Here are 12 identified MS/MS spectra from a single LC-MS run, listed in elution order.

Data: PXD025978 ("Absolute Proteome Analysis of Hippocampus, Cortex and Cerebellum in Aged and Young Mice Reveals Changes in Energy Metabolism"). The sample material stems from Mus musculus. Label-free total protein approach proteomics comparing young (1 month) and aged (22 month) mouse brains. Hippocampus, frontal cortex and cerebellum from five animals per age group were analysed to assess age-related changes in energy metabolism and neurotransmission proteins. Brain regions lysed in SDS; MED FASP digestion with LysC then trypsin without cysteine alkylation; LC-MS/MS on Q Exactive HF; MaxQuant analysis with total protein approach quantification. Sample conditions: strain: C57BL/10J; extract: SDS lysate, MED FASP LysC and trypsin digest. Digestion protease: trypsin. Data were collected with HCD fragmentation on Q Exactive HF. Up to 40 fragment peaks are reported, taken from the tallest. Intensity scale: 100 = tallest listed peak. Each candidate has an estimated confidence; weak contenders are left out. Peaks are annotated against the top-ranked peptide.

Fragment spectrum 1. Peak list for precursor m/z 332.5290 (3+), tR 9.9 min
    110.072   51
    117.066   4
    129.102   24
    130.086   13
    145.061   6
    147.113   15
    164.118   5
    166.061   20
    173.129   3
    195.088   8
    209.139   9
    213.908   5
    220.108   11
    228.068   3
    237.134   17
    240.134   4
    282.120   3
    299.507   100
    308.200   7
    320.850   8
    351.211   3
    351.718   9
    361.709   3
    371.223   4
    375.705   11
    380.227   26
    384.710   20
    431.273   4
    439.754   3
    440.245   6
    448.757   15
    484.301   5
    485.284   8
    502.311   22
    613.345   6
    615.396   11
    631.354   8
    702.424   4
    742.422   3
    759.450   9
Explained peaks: y1 +K 147.113; y4 +RAG 431.273; y5 +A 502.311; y6 +L 615.396; y6++ 308.200; y7 +S 702.424; y7++ 351.718; y8 +G 759.450; y8++ 380.227; y9++ +H 448.757; y9+++ 299.507; b2 +VH 237.134; y1-H2O 129.102; y1-NH3 130.086; y5-NH3 485.284; y8-NH3 742.422; y8-H2O++ 371.223; y9-H2O++ 439.754; y9-NH3++ 440.245; a2 209.139; internal-GS-CO 117.066; internal-GS 145.061; internal-HG 195.088; internal-HGS 282.120; imm(H) 110.072
Best hit: VHGSLARAGK (confidence 99%)
Taxon: Mus musculus

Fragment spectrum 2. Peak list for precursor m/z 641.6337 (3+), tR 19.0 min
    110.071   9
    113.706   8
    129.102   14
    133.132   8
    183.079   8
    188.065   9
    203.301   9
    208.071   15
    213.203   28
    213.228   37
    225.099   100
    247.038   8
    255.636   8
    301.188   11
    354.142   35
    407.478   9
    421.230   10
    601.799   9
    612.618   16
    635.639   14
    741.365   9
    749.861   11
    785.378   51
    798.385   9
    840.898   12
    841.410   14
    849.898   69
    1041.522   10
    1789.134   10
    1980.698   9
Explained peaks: y3 +GPK 301.188; y8++ 421.230; y10 +AE 1041.522; y14++ 749.861; y15++ +A 785.378; y16++ +E 849.898; y17+++ +H 612.618; b2 +SH 225.099; b3 +E 354.142; y1-H2O 129.102; y16-H2O++ 840.898; imm(H) 110.071
Best hit: SHEAEAEQAEPRSAEGPK (confidence 90%)
Taxon: Mus musculus

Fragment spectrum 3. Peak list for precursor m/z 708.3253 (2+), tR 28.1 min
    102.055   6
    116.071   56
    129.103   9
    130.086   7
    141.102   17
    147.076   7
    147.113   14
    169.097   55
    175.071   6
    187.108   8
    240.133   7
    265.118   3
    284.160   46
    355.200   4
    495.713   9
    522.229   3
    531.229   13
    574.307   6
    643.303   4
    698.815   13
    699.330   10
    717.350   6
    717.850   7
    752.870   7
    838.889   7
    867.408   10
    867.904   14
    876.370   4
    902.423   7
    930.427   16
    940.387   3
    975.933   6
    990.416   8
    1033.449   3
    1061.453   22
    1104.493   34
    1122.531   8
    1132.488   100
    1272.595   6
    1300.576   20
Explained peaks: y1 +P 116.071; y2 +A 187.108; y3 +P 284.160; y4 +A 355.200; b8 876.370; b10 +GG 990.416; b10++ 495.713; b11 +A 1061.453; b11++ 531.229; b12 +A 1132.488; b14 +PA 1300.576; y2-H2O 169.097; b11-H2O++ 522.229; a2 175.071; a11 1033.449; a12 1104.493; internal-AAP 240.133; imm(E) 102.055
Best hit: SDTRSAEEGGAAPAP (confidence 90%)
Taxon: Mus musculus

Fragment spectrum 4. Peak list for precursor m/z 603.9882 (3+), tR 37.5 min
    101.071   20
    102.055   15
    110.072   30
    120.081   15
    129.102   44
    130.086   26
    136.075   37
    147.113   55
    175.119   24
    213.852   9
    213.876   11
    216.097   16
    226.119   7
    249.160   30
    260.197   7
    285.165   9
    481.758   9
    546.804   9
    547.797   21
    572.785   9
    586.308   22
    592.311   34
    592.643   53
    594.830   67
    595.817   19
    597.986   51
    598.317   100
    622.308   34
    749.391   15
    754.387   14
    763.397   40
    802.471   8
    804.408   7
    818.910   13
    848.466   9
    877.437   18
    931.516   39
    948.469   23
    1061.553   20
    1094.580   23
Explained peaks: y1 +R 175.119; y6 749.391; y7 +V 848.466; y10++ +PSR 594.830; y13++ +HAE 763.397; b2 +QR 285.165; b5 +HAE 622.308; b8++ +PSR 481.758; b9 +V 1061.553; b13++ 754.387; y10-NH3++ 586.308; a1 101.071; parent-H2O+++ 597.986; parent-NH3+++ 598.317; imm(E) 102.055; imm(H) 110.072; imm(F) 120.081
Best hit: QRHAEPSRVGELFQR (confidence 90%)
Taxon: Mus musculus

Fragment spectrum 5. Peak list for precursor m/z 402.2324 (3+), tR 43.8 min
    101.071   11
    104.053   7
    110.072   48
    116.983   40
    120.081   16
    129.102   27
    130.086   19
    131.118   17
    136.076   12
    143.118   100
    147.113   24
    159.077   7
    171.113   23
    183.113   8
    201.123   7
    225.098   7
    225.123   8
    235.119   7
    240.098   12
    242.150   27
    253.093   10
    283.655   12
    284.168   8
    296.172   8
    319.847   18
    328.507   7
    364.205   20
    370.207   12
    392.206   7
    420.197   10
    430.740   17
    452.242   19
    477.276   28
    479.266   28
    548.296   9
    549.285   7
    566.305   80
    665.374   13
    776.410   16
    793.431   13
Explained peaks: y1 +K 147.113; y2 +H 284.168; y5 +PNA 566.305; y5++ 283.655; y6 +V 665.374; y7 +Q 793.431; b2 +GL 171.113; y1-H2O 129.102; y1-NH3 130.086; y7-NH3 776.410; a2 143.118; internal-LQ 242.150; internal-LQQ 370.207; internal-PNAH 420.197; imm(Q) 101.071; imm(H) 110.072
Best hit: GLLQQVPNAHK (confidence 99%)
Taxon: Mus musculus

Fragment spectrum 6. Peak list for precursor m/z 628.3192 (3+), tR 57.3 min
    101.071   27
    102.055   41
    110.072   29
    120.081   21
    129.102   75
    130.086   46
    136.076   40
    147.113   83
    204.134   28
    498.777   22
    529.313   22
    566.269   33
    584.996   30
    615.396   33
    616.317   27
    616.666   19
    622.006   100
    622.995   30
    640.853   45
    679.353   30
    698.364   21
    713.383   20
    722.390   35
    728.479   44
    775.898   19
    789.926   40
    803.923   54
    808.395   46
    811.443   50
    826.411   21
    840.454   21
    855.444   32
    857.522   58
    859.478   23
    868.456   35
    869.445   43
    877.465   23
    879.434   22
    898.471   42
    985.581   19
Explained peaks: y1 +K 147.113; y4 +PRE 529.313; y7 +PAN 811.443; y8 +S 898.471; y12++ 640.853; y13++ +D 698.364; y17++ 877.465; y1-H2O 129.102; y1-NH3 130.086; y17-H2O++ 868.456; a1 102.055
Best hit: ESTGLDPTALSPANPREK (confidence 90%)
Taxon: Mus musculus

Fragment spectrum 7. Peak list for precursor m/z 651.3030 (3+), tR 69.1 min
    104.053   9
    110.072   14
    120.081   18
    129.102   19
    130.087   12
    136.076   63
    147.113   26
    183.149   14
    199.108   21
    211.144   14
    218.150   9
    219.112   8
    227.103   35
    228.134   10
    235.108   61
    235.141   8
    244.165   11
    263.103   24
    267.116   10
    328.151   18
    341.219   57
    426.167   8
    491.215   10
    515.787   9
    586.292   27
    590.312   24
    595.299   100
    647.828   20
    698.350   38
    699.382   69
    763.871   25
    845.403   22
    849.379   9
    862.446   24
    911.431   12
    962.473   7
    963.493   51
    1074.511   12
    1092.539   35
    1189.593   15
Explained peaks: y1 +K 147.113; y2 +A 218.150; y11++ 590.312; y12++ +D 647.828; y13++ +T 698.350; y14++ +M 763.871; y15++ +Y 845.403; b2 +DF 263.103; b3 +Y 426.167; y1-H2O 129.102; y1-NH3 130.087; y9-NH3 962.473; a2 235.108; imm(M) 104.053; imm(F) 120.081; imm(Y) 136.076
Best hit: DFYMTDSISRASQTMAK (confidence 90%)
Taxon: Mus musculus
Probably co-isolated: IPETYPFNPPK, 2+, precursor 651.84. Ions: b2 211.144; y2 244.165; y3 341.219; y6 699.382; y7 862.446; y8 963.493; y9 1092.539; y10 1189.593

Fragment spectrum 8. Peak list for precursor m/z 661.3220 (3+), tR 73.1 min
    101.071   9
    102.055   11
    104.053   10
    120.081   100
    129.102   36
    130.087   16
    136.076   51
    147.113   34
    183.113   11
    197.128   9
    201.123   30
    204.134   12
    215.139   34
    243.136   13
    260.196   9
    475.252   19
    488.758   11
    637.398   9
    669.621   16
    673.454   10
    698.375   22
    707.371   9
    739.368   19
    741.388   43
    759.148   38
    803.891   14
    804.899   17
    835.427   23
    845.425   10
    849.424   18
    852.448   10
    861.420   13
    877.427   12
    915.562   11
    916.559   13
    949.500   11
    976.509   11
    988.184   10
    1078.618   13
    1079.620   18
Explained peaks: y1 +K 147.113; y2 +G 204.134; y13++ 739.368; y14++ +E 803.891; y15++ +F 877.427; y1-H2O 129.102; y1-NH3 130.087; y13-CH4SO++ 707.371; y15-CH4SO++ 845.425; a1 102.055; a2 201.123; imm(Q) 101.071; imm(M) 104.053; imm(F) 120.081
Best hit: EVFEDAM[Oxidation]EIRLVSQDGK (confidence 90%)
Taxon: Mus musculus

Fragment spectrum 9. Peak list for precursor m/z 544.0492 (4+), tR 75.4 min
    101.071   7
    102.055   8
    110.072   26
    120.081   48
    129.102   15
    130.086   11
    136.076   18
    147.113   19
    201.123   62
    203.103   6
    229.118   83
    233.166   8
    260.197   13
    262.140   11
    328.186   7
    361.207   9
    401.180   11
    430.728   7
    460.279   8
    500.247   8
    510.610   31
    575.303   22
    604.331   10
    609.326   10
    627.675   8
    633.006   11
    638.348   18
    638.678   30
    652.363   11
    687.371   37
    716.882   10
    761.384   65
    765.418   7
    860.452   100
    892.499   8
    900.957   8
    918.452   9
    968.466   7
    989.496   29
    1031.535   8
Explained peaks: y1 +K 147.113; y2 +L 260.197; y7 918.452; y8 +L 1031.535; y16+++ 638.348; y17+++ +F 687.371; y1-H2O 129.102; y1-NH3 130.086; a2 233.166; internal-ERD 401.180; imm(E) 102.055; imm(H) 110.072; imm(F) 120.081; y16+++ M+1 638.678
Best hit: IFFRTGVLAHLEEERDLK (confidence 90%)
Taxon: Mus musculus
Probably co-isolated: VEVWDVVDK, 2+, precursor 544.79. Ions: b2 229.118; y2 262.140; b3 328.186; y3 361.207; y4 460.279; y5 575.303; y6 761.384; y7 860.452; y8 989.496

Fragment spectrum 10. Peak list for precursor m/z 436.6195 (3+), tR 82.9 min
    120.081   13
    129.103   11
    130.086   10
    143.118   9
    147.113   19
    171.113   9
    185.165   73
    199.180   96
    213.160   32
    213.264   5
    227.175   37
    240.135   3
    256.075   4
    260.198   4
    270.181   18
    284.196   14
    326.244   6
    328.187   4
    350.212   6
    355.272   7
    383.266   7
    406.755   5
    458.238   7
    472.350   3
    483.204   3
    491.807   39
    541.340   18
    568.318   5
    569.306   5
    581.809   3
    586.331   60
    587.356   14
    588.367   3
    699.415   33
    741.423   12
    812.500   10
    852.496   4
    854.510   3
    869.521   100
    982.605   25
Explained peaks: y1 +K 147.113; y5 586.331; y6 +L 699.415; y6++ 350.212; y7 +L 812.500; y7++ 406.755; y8 +G 869.521; y9 +L 982.605; y9++ 491.807; y10++ +V 541.340; b2 +II 227.175; b3 +V 326.244; y1-H2O 129.103; y1-NH3 130.086; y5-H2O 568.318; y5-NH3 569.306; y8-NH3 852.496; a2 199.180; internal-LG-CO 143.118; internal-LG 171.113; internal-IV-CO 185.165; internal-IV 213.160; internal-VLG 270.181; internal-LGL 284.196; internal-IVLG 383.266
Best hit: IIVLGLLPRGEK (confidence 90%)

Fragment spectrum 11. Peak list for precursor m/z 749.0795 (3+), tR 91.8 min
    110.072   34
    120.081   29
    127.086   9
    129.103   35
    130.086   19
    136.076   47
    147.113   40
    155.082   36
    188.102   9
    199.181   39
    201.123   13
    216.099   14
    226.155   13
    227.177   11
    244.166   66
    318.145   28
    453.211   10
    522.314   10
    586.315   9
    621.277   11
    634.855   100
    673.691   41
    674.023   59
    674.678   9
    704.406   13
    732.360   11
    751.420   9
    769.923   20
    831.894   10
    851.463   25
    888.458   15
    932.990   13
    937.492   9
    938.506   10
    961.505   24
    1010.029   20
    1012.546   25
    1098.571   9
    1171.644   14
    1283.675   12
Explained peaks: y1 +K 147.113; y2 +P 244.166; y12++ 704.406; y13++ +M 769.923; y14++ +Y 851.463; y15++ +Y 932.990; y16++ +G 961.505; y17++ +P 1010.029; y17+++ 673.691; b2 +LL 227.177; b15++ 888.458; y1-H2O 129.103; y1-NH3 130.086; y2-H2O 226.155; a2 199.181; internal-PGY 318.145; imm(Y) 136.076; y17+++ M+1 674.023
Best hit: LLPGYYMNLNQNPRTLLPK (confidence 99%)

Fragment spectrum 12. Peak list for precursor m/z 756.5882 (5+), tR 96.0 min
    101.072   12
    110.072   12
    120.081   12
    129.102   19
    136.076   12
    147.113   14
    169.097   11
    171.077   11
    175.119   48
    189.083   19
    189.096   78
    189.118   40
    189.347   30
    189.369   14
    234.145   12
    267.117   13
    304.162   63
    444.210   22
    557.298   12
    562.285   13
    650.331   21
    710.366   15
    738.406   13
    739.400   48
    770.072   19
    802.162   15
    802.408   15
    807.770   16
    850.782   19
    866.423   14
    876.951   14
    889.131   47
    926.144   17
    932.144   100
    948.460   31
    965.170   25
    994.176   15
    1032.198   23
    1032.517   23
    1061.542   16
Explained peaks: y1 +K 147.113; y2 +S 234.145; y5 +EAQ 562.285; y20+++ 770.072; y21+++ +L 807.770; y22+++ +E 850.782; y23+++ +D 889.131; y24+++ +E 932.144; y25+++ +V 965.170; y26+++ +S 994.176; y27+++ +N 1032.198; b5 444.210; b6 +I 557.298; y1-H2O 129.102; b2-H2O 171.077; imm(Q) 101.072; imm(H) 110.072
Best hit: TSSPAIQNSVEDELEMATVRHRPEALELLEAQSK (confidence 90%)
Taxon: Mus musculus